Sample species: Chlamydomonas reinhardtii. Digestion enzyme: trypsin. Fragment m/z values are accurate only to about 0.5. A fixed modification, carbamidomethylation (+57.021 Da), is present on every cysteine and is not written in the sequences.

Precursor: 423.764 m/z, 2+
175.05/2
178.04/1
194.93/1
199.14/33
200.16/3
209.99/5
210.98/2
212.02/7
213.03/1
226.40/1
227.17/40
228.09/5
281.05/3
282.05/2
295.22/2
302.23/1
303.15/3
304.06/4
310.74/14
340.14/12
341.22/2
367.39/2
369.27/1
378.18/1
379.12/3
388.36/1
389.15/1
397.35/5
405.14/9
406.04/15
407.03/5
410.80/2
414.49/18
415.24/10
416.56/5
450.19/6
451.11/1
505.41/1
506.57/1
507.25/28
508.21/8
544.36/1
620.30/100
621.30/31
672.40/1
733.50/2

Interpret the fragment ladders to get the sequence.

For the precursor at m/z 423.764 in charge state 2+, the neutral mass is 845.513 Da.

y fragments, read from the C-terminus, starting with one water and one proton (19.018):
y2 303.15: +284.13 = a gap that could be F + H, or H + M(+15.99), or K/Q + R
y3 450.19: +147.04 = F
y4 507.25: +57.06 = G
y5 620.30: +113.05 = L/I
Beyond the last y ion, up to the whole peptide (MH+): 226.22 = a gap that could be E + P, or L/I + L/I

b ladder, starting at 1.007 for a proton, read from the N-terminus:
b2 227.17: +226.16 = a gap that could be E + P, or L/I + L/I
b3 340.14: +112.97 = L/I
b4 397.35: +57.21 = G
End of the b ladder to MH+ - H2O: 431.16 = a gap of unknown composition

Partial sequence: {226.16}LGF{284.13}. L = Leu or Ile.

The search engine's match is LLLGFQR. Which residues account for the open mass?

226.16 Da is LL, whose residues add up to 226.168.
284.13 Da is QR, whose residues add up to 284.160.
Whole peptide: calculated 845.512 Da, measured 845.513.

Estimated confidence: 99%
Matched peaks:
  303.15 y2+
  450.19 y3+
  507.25 y4+
  620.30 y5+
  310.74 y5++
  367.39 y6++
  227.17 b2+
  340.14 b3+
  397.35 b4+
  379.12 b4-H2O+
  199.14 a2+
  414.49 parent-H2O++
  451.11 y3+ 13C
  508.21 y4+ 13C
  621.30 y5+ 13C